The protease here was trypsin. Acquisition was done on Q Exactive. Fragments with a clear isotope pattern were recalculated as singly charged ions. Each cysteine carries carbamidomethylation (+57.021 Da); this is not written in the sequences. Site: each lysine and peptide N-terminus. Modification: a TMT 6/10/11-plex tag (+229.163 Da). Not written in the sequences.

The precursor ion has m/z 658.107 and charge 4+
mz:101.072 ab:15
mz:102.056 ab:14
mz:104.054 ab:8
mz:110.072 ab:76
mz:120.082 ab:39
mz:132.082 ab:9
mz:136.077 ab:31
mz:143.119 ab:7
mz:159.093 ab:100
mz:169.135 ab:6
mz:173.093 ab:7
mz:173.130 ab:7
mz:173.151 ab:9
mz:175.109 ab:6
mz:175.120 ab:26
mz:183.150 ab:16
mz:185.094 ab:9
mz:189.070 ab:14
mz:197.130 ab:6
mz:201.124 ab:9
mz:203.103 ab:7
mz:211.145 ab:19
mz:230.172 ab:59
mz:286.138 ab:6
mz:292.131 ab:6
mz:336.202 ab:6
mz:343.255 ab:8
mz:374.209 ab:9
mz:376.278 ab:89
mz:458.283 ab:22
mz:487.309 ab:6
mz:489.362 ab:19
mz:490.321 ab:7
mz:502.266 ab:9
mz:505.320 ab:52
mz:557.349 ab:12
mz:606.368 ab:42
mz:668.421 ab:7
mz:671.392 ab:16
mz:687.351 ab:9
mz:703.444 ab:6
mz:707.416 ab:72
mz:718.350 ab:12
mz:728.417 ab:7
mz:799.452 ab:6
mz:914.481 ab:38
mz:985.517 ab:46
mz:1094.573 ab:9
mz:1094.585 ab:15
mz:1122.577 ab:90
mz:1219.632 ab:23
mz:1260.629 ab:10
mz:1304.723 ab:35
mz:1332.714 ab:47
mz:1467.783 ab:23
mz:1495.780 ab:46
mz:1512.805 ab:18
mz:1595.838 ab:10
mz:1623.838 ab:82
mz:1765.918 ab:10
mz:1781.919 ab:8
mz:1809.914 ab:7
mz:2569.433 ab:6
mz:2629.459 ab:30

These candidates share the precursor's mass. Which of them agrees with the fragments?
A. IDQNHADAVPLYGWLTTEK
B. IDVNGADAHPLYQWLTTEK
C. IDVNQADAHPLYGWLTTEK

B = IDVNGADAHPLYQWLTTEK. b and y ions matched to peaks: 8 for A, 18 for B and 12 for C.

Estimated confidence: confident, 99%
Peaks accounted for: y1 (376.278), y2 (505.320), y3 (606.368), y4 (707.416), b1 (343.255), b2 (458.283), b3 (557.349), b4 (671.392), b5 (728.417), b6 (799.452), b7 (914.481), b8 (985.517), b9 (1122.577), b10 (1219.632), b11 (1332.714), b12 (1495.780), b13 (1623.838), b14 (1809.914), y2-18 (487.309), a9 (1094.585), a11 (1304.723), a12 (1467.783), a13 (1595.838), a14 (1781.919), int TT-28 (175.109), int PL-28 (183.150), int TT-18 (185.094), int TT (203.103), int PL (211.145), int YQ (292.131), int PLY (374.209), int PLYQ (502.266), immonium Q (101.072), immonium E (102.056), immonium H (110.072), immonium Y (136.077), immonium W (159.093), tag ion (230.172)